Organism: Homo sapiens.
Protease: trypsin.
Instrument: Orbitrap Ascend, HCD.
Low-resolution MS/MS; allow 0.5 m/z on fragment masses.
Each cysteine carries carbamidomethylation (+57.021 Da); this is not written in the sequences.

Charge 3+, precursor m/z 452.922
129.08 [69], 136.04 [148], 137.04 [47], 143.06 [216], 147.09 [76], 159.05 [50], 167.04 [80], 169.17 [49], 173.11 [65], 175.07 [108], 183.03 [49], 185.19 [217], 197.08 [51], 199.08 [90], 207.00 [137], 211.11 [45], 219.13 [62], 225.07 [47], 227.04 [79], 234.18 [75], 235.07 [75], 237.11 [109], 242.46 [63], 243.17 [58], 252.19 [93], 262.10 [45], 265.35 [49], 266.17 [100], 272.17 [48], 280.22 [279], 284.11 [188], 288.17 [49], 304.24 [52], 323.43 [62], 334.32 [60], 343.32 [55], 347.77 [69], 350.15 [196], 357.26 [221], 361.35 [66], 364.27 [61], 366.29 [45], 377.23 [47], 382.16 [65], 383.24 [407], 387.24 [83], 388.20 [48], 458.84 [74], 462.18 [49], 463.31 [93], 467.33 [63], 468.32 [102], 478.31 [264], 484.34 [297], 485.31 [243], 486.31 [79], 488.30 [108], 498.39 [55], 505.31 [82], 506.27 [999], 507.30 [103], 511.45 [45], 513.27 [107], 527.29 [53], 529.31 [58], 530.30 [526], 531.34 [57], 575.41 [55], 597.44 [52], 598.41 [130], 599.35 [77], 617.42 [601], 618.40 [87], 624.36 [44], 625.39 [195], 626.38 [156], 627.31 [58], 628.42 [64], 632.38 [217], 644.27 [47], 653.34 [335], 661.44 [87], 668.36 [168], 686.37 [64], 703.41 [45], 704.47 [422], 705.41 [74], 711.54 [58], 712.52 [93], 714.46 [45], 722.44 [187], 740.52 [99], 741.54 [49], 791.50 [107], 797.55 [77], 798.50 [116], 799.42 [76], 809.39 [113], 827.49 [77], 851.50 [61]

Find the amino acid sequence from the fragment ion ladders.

The precursor, m/z 452.922 with charge state 3+, has neutral mass 1355.744 Da.

y series, C-terminal residue first, counted from water plus a proton (19.018):
y ion 185.19: +166.17 = an unresolved gap
y ion 284.11: +98.92 = V
y ion 383.24: +99.13 = V
y ion 530.30: +147.06 = F
y ion 617.42: +87.12 = S
y ion 704.47: +87.05 = S
y ion 851.50: +147.03 = F
MH+ minus the last y ion: 505.25 = an unresolved gap

b ladder from the N-terminus, baseline proton = 1.007:
b ion 280.22: +279.21 = an unresolved gap
b ion 377.23: +97.01 = P
b ion 506.27: +129.04 = E
b ion 653.34: +147.07 = F
b ion 740.52: +87.18 = S
b ion 827.49: +86.97 = S

That gives [279.21 Da]PEFSSFVV[166.17 Da]; these steps do not settle the rest.

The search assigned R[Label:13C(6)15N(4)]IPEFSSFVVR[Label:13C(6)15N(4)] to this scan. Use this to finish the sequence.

R[Label:13C(6)15N(4)]I accounts for the 279.21 gap (calc. 279.193).
R[Label:13C(6)15N(4)] accounts for the 166.17 gap (calc. 166.109).
The whole peptide comes to 1355.746 Da, against 1355.744 measured.

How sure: 0.99
Assigned peaks: 185.19 -> y1 | 284.11 -> y2 | 383.24 -> y3 | 530.30 -> y4 | 617.42 -> y5 | 704.47 -> y6 | 851.50 -> y7 | 280.22 -> b2 | 377.23 -> b3 | 506.27 -> b4 | 653.34 -> b5 | 740.52 -> b6 | 827.49 -> b7 | 513.27 -> y4-17 | 809.39 -> b7-18 | 252.19 -> a2 | 478.31 -> a4 | 507.30 -> b4 M+1 | 531.34 -> y4 M+1 | 618.40 -> y5 M+1 | 705.41 -> y6 M+1 | 741.54 -> b6 M+1